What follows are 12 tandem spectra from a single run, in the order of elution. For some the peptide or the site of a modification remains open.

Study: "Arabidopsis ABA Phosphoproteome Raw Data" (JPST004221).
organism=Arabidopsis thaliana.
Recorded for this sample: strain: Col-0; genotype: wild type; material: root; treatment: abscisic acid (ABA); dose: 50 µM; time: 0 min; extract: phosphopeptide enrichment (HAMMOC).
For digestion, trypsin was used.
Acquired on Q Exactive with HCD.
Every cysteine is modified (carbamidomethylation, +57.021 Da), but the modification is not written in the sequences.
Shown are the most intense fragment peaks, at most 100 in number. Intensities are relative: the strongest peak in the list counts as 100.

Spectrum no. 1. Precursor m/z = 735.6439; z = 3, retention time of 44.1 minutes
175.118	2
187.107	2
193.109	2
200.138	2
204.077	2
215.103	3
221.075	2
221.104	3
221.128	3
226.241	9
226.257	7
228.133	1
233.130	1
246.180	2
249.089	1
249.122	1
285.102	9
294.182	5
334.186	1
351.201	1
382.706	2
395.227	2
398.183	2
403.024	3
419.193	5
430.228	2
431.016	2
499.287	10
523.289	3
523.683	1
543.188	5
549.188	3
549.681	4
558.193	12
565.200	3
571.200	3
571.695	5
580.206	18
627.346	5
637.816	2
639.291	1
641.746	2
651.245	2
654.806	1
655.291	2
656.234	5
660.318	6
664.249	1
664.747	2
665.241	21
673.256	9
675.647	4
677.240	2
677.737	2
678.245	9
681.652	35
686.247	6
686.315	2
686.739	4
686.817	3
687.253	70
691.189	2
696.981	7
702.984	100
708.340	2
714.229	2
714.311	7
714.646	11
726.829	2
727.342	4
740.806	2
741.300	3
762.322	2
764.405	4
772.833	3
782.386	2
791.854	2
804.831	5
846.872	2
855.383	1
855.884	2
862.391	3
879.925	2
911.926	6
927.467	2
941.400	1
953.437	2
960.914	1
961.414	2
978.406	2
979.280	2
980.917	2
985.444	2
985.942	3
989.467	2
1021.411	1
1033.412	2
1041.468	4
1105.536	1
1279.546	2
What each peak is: 246.180 y2 +VK, 862.391 y7, 960.914 y16 2+, 285.102 b2 +HM[Oxidation], 398.183 b3 +I, 655.291 b5 +QE, 1033.412 b9, 740.806 b12 2+ +FYH, 804.831 b13 2+ +Q, 499.287 y5-H3PO4, 627.346 y6-H3PO4, 764.405 y7-H3PO4, 382.706 y7-H3PO4 2+, 927.467 y8-H3PO4, 654.806 y11-H3PO4 2+, 726.829 y13-H3PO4 2+, 855.383 y15-H3PO4 2+, 911.926 y16-H3PO4 2+, 985.444 y17-H3PO4 2+, 221.104 b2-CH4SO, 334.186 b3-CH4SO, 1279.546 b11-CH4SO, 980.917 b17-H3PO4 2+, 1021.411 b17-NH3 2+, 702.984 parent-H3PO4 3+, 714.311 parent-CH4SO 3+, 714.646 parent-CH4SO 3+ iso1, 855.884 y15-H3PO4 2+ iso1, 961.414 y16 2+ iso1, 985.942 y17-H3PO4 2+ iso1
Call: HM[Oxidation]IQEGSSM[Oxidation]FYHQPSS[Phospho]VK
Confidence: tentative, 55%
Other contenders: HM[Oxidation]IQEGSSM[Oxidation]FYHQPS[Phospho]SVK (tentative, 45%)
Positional isomers that this scan does not fully resolve.
Precursor neutral mass: 2203.910 Da

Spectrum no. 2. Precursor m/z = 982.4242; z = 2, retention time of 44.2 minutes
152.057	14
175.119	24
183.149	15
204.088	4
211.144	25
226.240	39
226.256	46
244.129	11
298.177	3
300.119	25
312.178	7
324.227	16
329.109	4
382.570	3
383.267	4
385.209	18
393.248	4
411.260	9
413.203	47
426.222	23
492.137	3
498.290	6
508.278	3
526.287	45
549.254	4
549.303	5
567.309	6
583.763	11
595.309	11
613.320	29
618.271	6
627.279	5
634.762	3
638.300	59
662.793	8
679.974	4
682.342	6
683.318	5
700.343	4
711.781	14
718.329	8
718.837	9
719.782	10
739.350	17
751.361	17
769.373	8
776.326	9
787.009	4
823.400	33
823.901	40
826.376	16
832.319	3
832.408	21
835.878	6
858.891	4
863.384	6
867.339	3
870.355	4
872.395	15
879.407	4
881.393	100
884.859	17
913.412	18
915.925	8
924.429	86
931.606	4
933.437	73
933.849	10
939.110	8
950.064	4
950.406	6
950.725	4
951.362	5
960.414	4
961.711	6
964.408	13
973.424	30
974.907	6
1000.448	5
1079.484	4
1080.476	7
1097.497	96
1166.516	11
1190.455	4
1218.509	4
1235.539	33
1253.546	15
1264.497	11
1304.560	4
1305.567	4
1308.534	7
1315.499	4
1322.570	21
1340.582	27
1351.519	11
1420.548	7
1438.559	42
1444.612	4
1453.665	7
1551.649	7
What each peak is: 175.119 y1 +R, 312.178 y2 +H, 426.222 y3 +N, 638.300 y5 +PD, 739.350 y6 +T, 826.376 y7 +S, 913.412 y8 +S, 1000.448 y9 +S, 1097.497 y10 +P, 549.254 y10 2+, 1264.497 y11 +S[Phospho], 1351.519 y12 +S, 1438.559 y13 +S, 719.782 y13 2+, 1551.649 y14 +L, 776.326 y14 2+, 881.393 y16 2+ +PL, 300.119 b3 +SDP, 413.203 b4 +L, 526.287 b5 +L, 613.320 b6 +S, 964.408 b9 +SS[Phospho]P, 1079.484 y10-H2O, 1080.476 y10-NH3, 1166.516 y11-H3PO4, 583.763 y11-H3PO4 2+, 1253.546 y12-H3PO4, 627.279 y12-H3PO4 2+, 1340.582 y13-H3PO4, 1420.548 y13-H2O, 1453.665 y14-H3PO4, 832.408 y16-H3PO4 2+, 872.395 y16-H2O 2+, 508.278 b5-H2O, 595.309 b6-H2O, 682.342 b7-H2O, 769.373 b8-H3PO4, 1308.534 b13-H2O, 385.209 a4, 498.290 a5, 933.437 parent-H3PO4 2+, 973.424 parent-H2O 2+, 183.149 internal PL-CO, 211.144 internal PL, 324.227 internal PLL, 411.260 internal PLLS
Call: SDPLLSSS[Phospho]PSSSTPDNHR
Confidence: firm, 99%
Other contenders: none close
Formula: C76H123N24O35P
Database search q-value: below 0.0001
Precursor neutral mass: 1962.834 Da

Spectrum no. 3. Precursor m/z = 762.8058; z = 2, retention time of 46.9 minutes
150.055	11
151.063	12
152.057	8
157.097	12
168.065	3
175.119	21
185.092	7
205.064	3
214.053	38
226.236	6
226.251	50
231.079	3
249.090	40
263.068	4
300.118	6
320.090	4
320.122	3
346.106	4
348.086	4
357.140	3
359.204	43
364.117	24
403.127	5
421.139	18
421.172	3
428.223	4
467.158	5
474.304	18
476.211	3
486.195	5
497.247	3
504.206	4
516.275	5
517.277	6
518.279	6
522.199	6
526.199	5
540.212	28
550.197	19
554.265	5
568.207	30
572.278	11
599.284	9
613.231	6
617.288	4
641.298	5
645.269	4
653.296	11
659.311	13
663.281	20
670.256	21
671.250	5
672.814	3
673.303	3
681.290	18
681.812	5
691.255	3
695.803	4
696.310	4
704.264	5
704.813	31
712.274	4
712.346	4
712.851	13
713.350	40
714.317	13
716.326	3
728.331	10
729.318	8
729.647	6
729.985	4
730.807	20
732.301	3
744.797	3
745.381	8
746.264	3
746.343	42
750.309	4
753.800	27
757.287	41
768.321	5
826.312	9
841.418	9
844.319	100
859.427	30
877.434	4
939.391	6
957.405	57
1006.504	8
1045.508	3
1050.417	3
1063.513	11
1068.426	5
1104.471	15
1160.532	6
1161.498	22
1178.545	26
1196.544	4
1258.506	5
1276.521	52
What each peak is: 175.119 y1 +R, 359.204 y3 +PS, 526.199 y4 +S[Phospho], 613.231 y5 +S, 670.256 y6 +G, 757.287 y7 +S, 844.319 y8 +S, 957.405 y9 +L, 1104.471 y10 +F, 1161.498 y11 +G, 1276.521 y12 +D, 249.090 b2 +TM[Oxidation], 364.117 b3 +D, 421.139 b4 +G, 568.207 b5 +F, 681.290 b6 +L, 768.321 b7 +S, 428.223 y4-H3PO4, 572.278 y6-H3PO4, 659.311 y7-H3PO4, 746.343 y8-H3PO4, 826.312 y8-H2O, 859.427 y9-H3PO4, 939.391 y9-H2O, 1006.504 y10-H3PO4, 1063.513 y11-H3PO4, 1178.545 y12-H3PO4, 1258.506 y12-H2O, 185.092 b2-CH4SO, 231.079 b2-H2O, 300.118 b3-CH4SO, 346.106 b3-H2O, 357.140 b4-CH4SO, 403.127 b4-H2O, 504.206 b5-CH4SO, 550.197 b5-H2O, 663.281 b6-H2O, 750.309 b7-H2O, 1068.426 b11-H3PO4, 540.212 a5, 653.296 a6, 730.807 parent-CH4SO 2+, 753.800 parent-H2O 2+, 263.068 internal M[Oxidation]D, 320.090 internal M[Oxidation]DG, 320.122 internal DGF, 467.158 internal M[Oxidation]DGF
Call: TM[Oxidation]DGFLSSGSS[Phospho]PSR
Confidence: firm, 98%
Other contenders: none close
Formula: C58H94N17O27PS
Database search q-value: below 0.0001
Precursor neutral mass: 1523.597 Da

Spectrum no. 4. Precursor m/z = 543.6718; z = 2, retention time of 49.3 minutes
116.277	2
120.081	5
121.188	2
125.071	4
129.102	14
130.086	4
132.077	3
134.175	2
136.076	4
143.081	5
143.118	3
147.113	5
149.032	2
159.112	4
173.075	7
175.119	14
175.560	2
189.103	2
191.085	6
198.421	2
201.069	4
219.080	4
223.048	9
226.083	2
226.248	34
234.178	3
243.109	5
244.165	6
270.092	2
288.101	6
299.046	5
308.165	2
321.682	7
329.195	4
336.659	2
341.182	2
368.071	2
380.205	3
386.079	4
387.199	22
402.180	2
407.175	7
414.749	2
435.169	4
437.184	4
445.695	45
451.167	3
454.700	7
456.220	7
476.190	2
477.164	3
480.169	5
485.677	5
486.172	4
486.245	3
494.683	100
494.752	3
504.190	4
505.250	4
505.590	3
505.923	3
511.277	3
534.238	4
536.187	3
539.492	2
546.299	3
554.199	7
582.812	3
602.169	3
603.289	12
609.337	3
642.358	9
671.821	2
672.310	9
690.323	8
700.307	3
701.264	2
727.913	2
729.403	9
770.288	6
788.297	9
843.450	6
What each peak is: 175.119 y1 +R, 387.199 y3 +PD, 554.199 y4 +S[Phospho], 701.264 y5 +F, 788.297 y6 +S, 299.046 b2 +S[Phospho]M, 386.079 b3 +S, 456.220 y4-H3PO4, 536.187 y4-H2O, 603.289 y5-H3PO4, 690.323 y6-H3PO4, 770.288 y6-H2O, 451.167 y7-H2O 2+, 201.069 b2-H3PO4, 288.101 b3-H3PO4, 368.071 b3-H2O, 435.169 b4-H3PO4, 602.169 b5-H3PO4, 494.683 parent-H3PO4 2+, 191.085 internal MS-CO, 219.080 internal MS, 120.081 F immonium
Call: S[Phospho]MSFS[Phospho]PDR
Confidence: firm, 98%
Other contenders: none close
Formula: C38H61N11O20P2S
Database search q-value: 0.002
Precursor neutral mass: 1085.329 Da

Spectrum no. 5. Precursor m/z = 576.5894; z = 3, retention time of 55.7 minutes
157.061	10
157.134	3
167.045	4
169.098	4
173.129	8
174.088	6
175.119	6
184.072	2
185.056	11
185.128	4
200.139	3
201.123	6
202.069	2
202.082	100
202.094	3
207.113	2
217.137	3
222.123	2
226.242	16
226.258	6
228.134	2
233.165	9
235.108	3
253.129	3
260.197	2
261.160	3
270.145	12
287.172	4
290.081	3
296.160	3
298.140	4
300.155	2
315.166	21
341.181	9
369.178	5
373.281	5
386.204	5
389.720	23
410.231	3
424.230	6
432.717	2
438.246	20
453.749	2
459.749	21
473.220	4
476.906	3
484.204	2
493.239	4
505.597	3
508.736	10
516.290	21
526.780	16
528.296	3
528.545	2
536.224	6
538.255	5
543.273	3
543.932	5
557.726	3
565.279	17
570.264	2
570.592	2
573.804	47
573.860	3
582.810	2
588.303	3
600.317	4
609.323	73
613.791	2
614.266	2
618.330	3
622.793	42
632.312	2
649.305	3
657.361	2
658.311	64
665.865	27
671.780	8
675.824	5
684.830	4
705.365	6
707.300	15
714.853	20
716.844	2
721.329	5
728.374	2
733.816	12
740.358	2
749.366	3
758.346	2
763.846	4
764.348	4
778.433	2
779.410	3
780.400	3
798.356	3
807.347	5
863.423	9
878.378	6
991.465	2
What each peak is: 175.119 y1 +R, 536.224 y4 +PPS[Phospho], 557.726 y9 2+, 614.266 y10 2+ +L, 671.780 y11 2+ +D, 707.300 y12 2+ +A, 763.846 y13 2+ +I, 202.082 b2 +SN, 315.166 b3 +I, 386.204 b4 +A, 438.246 y4-H3PO4, 778.433 y7-H3PO4, 389.720 y7-H3PO4 2+, 473.220 y8-H3PO4 2+, 508.736 y9-H3PO4 2+, 565.279 y10-H3PO4 2+, 622.793 y11-H3PO4 2+, 658.311 y12-H3PO4 2+, 714.853 y13-H3PO4 2+, 184.072 b2-H2O, 185.056 b2-NH3, 298.140 b3-NH3, 369.178 b4-NH3, 484.204 b5-NH3, 174.088 a2, 287.172 a3, 543.932 parent-H3PO4 3+, 157.134 internal IA-CO, 185.128 internal IA, 200.139 internal NI-CO, 228.134 internal NI, 300.155 internal IAD, 764.348 y13 2+ iso1
Call: SNIADLAS[Phospho]PSRPPS[Phospho]R
Confidence: firm, 98%
Other contenders: none close
Formula: C65H112N22O29P2
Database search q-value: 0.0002
Precursor neutral mass: 1726.746 Da

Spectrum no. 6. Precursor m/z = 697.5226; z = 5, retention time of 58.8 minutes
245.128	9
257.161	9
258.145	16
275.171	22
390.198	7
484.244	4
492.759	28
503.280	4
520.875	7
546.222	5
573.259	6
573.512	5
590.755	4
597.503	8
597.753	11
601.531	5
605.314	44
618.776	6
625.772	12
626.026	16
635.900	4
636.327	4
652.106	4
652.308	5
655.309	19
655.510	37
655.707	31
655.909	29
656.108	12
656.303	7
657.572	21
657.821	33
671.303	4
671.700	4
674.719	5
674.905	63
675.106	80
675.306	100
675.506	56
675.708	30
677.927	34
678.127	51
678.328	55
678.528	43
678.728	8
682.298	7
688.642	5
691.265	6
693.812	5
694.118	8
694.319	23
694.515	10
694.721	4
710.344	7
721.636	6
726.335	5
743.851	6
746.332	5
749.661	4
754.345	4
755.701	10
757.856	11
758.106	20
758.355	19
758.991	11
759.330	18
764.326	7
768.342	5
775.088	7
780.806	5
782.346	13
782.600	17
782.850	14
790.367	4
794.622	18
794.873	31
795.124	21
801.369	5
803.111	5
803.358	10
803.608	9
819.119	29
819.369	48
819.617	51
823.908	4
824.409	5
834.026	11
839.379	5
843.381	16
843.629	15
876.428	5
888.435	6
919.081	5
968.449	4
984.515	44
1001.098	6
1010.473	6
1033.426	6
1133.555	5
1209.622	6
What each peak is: 275.171 y2 +QK, 390.198 y3 +D, 503.280 y4 +I, 984.515 y8, 492.759 y8 2+, 1209.622 y10 +PQ, 605.314 y10 2+, 823.908 y13 2+ +YHH, 755.701 y18 3+, 876.428 y21 3+ +PHQ, 674.905 y28 5+, 546.222 b10 2+, 758.991 b19 3+, 834.026 b21 3+ +PQ, 257.161 y2-H2O, 258.145 y2-NH3, 484.244 y8-NH3 2+, 677.927 parent-H3PO4 5+, 694.118 parent-NH3 5+, 675.106 y28 5+ iso1, 675.306 y28 5+ iso2, 675.506 y28 5+ iso3, 678.127 parent-H3PO4 5+ iso1, 678.328 parent-H3PO4 5+ iso2, 678.528 parent-H3PO4 5+ iso3, 694.319 parent-NH3 5+ iso1, 694.515 parent-NH3 5+ iso2, 694.721 parent-NH3 5+ iso3, 759.330 b19 3+ iso1, 824.409 y13 2+ iso1
Call: LPFGGSMS[Phospho]PHQPQQHQYHHPQPQQQIDQK
Confidence: tentative, 60%
Other contenders: LPFGGS[Phospho]MSPHQPQQHQYHHPQPQQQIDQK (speculative, 20%); LPFGGSMSPHQPQQHQY[Phospho]HHPQPQQQIDQK (speculative, 5%)
Positional isomers that this scan does not fully resolve.
Precursor neutral mass: 3482.577 Da

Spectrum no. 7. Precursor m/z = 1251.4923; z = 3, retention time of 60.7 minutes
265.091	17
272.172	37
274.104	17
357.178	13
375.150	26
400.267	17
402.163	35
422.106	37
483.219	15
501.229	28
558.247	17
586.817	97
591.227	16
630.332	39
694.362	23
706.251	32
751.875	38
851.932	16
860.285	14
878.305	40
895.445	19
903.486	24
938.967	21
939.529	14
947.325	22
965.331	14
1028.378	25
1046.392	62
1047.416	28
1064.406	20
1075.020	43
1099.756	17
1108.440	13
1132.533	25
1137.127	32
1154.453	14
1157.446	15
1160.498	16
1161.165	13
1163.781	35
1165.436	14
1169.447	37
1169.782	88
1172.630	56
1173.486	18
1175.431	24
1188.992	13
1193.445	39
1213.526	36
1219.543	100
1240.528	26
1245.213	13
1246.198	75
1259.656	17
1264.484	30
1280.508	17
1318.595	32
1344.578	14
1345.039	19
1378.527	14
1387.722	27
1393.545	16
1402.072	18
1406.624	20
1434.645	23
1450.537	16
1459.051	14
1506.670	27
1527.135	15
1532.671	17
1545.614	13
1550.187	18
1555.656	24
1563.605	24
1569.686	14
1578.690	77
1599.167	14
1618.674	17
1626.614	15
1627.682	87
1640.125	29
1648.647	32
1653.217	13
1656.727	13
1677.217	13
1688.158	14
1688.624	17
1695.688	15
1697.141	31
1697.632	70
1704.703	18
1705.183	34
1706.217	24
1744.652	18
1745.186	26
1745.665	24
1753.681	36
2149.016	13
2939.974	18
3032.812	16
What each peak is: 1406.624 y12, 1280.508 y23 2+, 1345.039 y24 2+ +E, 375.150 b4, 591.227 b6 +SE, 706.251 b7 +D, 878.305 b9 +GD, 965.331 b10 +S, 1064.406 b11 +V, 1193.445 b12 +E, 1264.484 b13 +A, 1378.527 b14 +N, 1563.605 b16 +NA, 1640.125 b31 2+, 1697.141 b32 2+ +N, 1753.681 b33 2+ +I, 1705.183 y32-H3PO4 2+, 1745.665 y32-NH3 2+, 860.285 b9-H2O, 947.325 b10-H2O, 1046.392 b11-H2O, 1175.431 b12-H2O, 1545.614 b16-H2O, 1459.051 b28-NH3 2+, 1688.624 b32-NH3 2+, 1704.703 b33-H3PO4 2+, 1744.652 b33-H2O 2+, 1745.186 b33-NH3 2+, 357.178 internal ENI, 402.163 internal NASE, 1697.632 b32 2+ iso1
Call: SASESEDGDSVEANNASEDGDT[Phospho]VEDKNTSEENIVE
Confidence: tentative, 50%
Other contenders: SASESEDGDSVEANNAS[Phospho]EDGDTVEDKNTSEENIVE (speculative, 35%); something else (speculative, 15%)
Positional isomers that this scan does not fully resolve.
Precursor neutral mass: 3751.455 Da

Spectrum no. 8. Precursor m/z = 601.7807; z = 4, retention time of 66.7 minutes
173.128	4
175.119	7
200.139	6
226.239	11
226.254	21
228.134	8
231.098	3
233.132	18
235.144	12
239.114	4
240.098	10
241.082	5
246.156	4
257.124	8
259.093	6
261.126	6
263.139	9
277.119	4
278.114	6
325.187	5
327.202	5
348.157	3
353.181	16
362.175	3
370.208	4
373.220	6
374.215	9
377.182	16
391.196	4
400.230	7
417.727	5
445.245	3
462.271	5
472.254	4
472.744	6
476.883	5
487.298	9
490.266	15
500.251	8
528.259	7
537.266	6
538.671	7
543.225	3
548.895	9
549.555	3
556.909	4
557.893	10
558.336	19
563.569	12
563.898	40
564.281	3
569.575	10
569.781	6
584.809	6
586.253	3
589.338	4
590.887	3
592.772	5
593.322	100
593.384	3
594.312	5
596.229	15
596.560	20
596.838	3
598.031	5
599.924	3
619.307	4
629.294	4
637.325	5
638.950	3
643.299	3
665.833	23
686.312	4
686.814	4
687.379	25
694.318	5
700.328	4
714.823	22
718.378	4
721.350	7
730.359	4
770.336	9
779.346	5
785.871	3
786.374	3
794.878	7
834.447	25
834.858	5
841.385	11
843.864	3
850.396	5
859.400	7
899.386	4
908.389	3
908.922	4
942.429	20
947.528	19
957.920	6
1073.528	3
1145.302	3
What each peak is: 175.119 y1 +R, 348.157 y8 3+, 586.253 y9 2+ +E, 686.312 y11 2+ +SL, 714.823 y12 2+ +G, 476.883 y12 3+, 779.346 y13 2+ +E, 843.864 y14 2+ +E, 908.389 y15 2+ +E, 957.920 y16 2+ +V, 638.950 y16 3+, 263.139 b2 +VY, 377.182 b3 +N, 490.266 b4 +L, 589.338 b5 +V, 718.378 b6 +E, 472.744 y8-H3PO4 2+, 1073.528 y9-H3PO4, 537.266 y9-H3PO4 2+, 637.325 y11-H3PO4 2+, 665.833 y12-H3PO4 2+, 730.359 y13-H3PO4 2+, 770.336 y13-H2O 2+, 794.878 y14-H3PO4 2+, 834.858 y14-H2O 2+, 859.400 y15-H3PO4 2+, 899.386 y15-H2O 2+, 472.254 b4-H2O, 235.144 a2, 462.271 a4, 327.202 internal NLV, 391.196 internal YNL, 686.814 y11 2+ iso1
Call: VYNLVEEEGSLES[Phospho]DDDKVKR
Confidence: firm, 99%
Other contenders: none close
Formula: C98H159N26O42P
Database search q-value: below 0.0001
Precursor neutral mass: 2403.094 Da

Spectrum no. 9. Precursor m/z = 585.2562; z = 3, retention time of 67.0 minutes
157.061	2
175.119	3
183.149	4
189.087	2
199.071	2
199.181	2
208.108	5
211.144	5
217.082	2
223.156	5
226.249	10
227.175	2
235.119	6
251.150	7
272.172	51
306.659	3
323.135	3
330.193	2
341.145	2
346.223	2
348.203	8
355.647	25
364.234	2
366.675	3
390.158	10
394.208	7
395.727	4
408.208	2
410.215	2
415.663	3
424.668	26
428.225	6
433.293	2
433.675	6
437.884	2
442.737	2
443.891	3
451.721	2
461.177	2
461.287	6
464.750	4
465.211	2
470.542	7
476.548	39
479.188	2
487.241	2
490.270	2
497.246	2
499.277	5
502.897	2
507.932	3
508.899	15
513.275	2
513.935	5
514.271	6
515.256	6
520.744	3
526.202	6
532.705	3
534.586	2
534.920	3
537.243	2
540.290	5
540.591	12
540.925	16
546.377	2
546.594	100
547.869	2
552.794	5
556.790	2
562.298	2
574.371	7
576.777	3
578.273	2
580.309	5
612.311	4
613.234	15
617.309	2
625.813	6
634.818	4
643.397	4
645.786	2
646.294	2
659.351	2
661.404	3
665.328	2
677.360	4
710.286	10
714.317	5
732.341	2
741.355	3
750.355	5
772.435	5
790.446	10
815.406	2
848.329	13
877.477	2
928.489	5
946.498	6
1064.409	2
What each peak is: 175.119 y1 +R, 272.172 y2 +P, 526.202 y4 +SS[Phospho], 613.234 y5 +S, 710.286 y6 +P, 355.647 y6 2+, 211.144 b2 +LP, 348.203 b3 +H, 461.287 b4 +I, 574.371 b5 +L, 661.404 b6 +S, 790.446 b7 +E, 395.727 b7 2+, 877.477 b8 +S, 428.225 y4-H3PO4, 515.256 y5-H3PO4, 612.311 y6-H3PO4, 306.659 y6-H3PO4 2+, 390.158 y7-H3PO4 2+, 433.675 y8-H3PO4 2+, 330.193 b3-H2O, 643.397 b6-H2O, 772.435 b7-H2O, 946.498 b9-H3PO4, 183.149 a2, 433.293 a4, 546.377 a5, 364.234 internal HIL, 677.360 internal PHILSE
Call: LPHILSESS[Phospho]PSSS[Phospho]PR
Confidence: good, 90%
Other contenders: LPHILSESS[Phospho]PSS[Phospho]SPR (speculative, 5%)
Positional isomers that this scan does not fully resolve.
Formula: C68H114N20O30P2
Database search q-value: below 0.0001
Precursor neutral mass: 1752.747 Da

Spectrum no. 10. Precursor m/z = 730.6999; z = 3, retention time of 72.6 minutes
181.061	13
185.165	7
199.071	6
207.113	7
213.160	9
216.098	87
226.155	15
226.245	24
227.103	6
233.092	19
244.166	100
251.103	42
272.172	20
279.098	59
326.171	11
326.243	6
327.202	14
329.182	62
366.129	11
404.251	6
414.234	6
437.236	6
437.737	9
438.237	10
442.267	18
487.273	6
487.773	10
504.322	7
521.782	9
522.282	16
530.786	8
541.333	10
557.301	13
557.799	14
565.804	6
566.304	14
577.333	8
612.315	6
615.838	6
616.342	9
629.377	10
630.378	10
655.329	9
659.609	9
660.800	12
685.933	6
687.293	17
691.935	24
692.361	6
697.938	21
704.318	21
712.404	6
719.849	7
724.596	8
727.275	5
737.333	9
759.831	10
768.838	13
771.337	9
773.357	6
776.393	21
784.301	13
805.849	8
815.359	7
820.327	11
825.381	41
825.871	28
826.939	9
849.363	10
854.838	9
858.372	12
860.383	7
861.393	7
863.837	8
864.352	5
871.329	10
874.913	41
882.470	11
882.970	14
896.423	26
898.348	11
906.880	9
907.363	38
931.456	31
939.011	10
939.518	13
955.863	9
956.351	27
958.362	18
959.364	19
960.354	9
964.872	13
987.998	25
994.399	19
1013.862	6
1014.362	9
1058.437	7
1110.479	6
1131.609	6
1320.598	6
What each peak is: 994.399 y9, 1320.598 y12 +PTK, 660.800 y12 2+, 704.318 y13 2+ +S, 768.838 y14 2+ +E, 825.381 y15 2+ +L, 874.913 y16 2+ +V, 931.456 y17 2+ +L, 987.998 y18 2+ +L, 216.098 b2 +SQ, 329.182 b3 +L, 442.267 b4 +L, 541.333 b5 +V, 939.011 b18 2+, 896.423 y9-H3PO4, 655.329 y13-H3PO4 2+, 719.849 y14-H3PO4 2+, 759.831 y14-H2O 2+, 776.393 y15-H3PO4 2+, 882.470 y17-H3PO4 2+, 199.071 b2-NH3, 326.243 internal LLV, 327.202 internal PTK, 414.234 internal SPTK, 882.970 y17-H3PO4 2+ iso1, 939.518 b18 2+ iso1
Call: SQLLVLESPTKPSPGRGEQS[Phospho]
Confidence: fair, 75%
Other contenders: SQLLVLESPTKPS[Phospho]PGRGEQS (speculative, 15%)
Positional isomers that this scan does not fully resolve.
Precursor neutral mass: 2189.078 Da

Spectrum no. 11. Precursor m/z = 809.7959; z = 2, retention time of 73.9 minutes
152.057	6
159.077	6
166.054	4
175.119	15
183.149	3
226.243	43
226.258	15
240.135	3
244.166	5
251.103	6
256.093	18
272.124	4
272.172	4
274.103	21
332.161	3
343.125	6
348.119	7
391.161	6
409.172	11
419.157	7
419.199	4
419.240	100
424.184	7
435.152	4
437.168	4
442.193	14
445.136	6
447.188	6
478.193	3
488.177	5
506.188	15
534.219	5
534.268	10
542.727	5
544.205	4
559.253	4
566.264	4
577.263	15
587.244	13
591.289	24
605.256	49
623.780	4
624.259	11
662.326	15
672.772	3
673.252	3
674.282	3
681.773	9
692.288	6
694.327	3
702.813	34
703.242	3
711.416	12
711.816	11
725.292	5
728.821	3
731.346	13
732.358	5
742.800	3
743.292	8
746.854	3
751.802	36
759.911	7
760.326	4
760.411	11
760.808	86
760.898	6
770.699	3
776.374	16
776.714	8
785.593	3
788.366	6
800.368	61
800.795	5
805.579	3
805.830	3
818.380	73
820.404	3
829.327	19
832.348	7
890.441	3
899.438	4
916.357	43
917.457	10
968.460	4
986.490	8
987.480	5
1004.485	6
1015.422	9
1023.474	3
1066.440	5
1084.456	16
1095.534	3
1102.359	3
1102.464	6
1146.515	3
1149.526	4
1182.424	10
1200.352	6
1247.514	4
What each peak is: 175.119 y1 +R, 419.240 y3 +PF, 534.268 y4 +D, 591.289 y5 +G, 662.326 y6 +A, 829.327 y7 +S[Phospho], 916.357 y8 +S, 1015.422 y9 +V, 1182.424 y10 +S[Phospho], 673.252 y11 2+ +Y, 159.077 b2 +AS, 274.103 b3 +D, 437.168 b4 +Y, 1200.352 b11, 731.346 y7-H3PO4, 818.380 y8-H3PO4, 917.457 y9-H3PO4, 1084.456 y10-H3PO4, 542.727 y10-H3PO4 2+, 1247.514 y11-H3PO4, 624.259 y11-H3PO4 2+, 681.773 y12-H3PO4 2+, 725.292 y13-H3PO4 2+, 256.093 b3-H2O, 419.157 b4-H2O, 506.188 b5-H3PO4, 605.256 b6-H3PO4, 692.288 b7-H3PO4, 409.172 a4, 760.808 parent-H3PO4 2+, 800.795 parent-H2O 2+
Call: ASDYS[Phospho]VSS[Phospho]AGDPFR
Confidence: firm, 99%
Other contenders: none close
Formula: C62H93N17O30P2
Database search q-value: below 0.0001
Precursor neutral mass: 1617.577 Da

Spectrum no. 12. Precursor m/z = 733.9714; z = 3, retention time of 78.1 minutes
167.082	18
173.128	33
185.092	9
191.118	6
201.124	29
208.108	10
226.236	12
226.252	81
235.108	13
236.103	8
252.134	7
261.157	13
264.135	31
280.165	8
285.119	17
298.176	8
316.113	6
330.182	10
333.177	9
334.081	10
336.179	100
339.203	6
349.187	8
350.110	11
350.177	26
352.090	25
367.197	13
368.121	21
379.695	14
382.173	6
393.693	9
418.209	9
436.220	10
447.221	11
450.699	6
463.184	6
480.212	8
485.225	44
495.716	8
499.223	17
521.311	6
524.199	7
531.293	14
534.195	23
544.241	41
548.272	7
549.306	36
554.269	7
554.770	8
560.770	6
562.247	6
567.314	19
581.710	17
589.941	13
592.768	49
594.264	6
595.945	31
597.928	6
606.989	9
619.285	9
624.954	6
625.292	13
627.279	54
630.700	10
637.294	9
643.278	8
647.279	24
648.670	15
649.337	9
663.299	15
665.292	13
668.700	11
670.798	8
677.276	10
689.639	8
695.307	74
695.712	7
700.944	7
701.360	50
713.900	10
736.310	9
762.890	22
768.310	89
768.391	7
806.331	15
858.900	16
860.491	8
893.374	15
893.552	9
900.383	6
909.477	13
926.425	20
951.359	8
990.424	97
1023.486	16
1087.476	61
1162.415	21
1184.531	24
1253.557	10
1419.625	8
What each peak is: 333.177 y3 +GEK, 480.212 y4 +M[Oxidation], 643.278 y5 +Y, 893.374 y7 +SY, 990.424 y8 +P, 495.716 y8 2+, 1087.476 y9 +P, 544.241 y9 2+, 1184.531 y10 +P, 592.768 y10 2+, 768.310 y13 2+ +PSS[Phospho], 201.124 b2 +LS, 368.121 b3 +S[Phospho], 665.292 b6 +PSL, 463.184 y4-NH3, 926.425 y8-CH4SO, 560.770 y10-CH4SO 2+, 1253.557 y11-H3PO4, 627.279 y11-H3PO4 2+, 670.798 y12-H3PO4 2+, 736.310 y13-CH4SO 2+, 350.110 b3-H2O, 367.197 b4-H3PO4, 534.195 b5-H2O, 567.314 b6-H3PO4, 647.279 b6-H2O, 173.128 a2, 637.294 a6, 280.165 internal PSL-H2O, 298.176 internal PSL, 334.081 internal SS[Phospho]P-H2O, 352.090 internal SS[Phospho]P
Call: LSS[Phospho]PSLPSS[Phospho]PPPSYYM[Oxidation]GEK
Confidence: good, 95%
Other contenders: none close
Formula: C91H140N20O37P2S
Precursor neutral mass: 2198.892 Da